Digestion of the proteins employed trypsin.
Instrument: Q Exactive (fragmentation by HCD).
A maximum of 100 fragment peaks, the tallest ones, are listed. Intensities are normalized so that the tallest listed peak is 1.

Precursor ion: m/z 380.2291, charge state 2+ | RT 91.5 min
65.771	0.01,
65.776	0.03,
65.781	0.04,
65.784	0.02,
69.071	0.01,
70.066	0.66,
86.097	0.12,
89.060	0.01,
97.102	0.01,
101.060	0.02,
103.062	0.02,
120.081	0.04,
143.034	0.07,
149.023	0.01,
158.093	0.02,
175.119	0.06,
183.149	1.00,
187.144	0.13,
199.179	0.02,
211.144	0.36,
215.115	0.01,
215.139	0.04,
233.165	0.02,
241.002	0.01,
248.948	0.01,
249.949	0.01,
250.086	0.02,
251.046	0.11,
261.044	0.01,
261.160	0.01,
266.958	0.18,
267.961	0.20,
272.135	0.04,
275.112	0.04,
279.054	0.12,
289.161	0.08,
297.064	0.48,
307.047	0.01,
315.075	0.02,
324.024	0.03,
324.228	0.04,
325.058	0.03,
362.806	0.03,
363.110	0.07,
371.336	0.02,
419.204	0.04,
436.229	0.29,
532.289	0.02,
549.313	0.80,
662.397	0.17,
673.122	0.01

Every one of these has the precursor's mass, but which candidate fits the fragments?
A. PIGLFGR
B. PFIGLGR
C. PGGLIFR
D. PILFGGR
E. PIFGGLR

D fits best.

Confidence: 99%
Peak annotations:
mz,ion
175.119,y1
289.161,y3
436.229,y4
549.313,y5
662.397,y6
211.144,b2
324.228,b3
158.093,y1-NH3
215.115,y2-NH3
272.135,y3-NH3
419.204,y4-NH3
532.289,y5-NH3
183.149,a2
233.165,int(LF-CO)
261.160,int(LF)
70.066,immonium P
86.097,immonium L/I
120.081,immonium F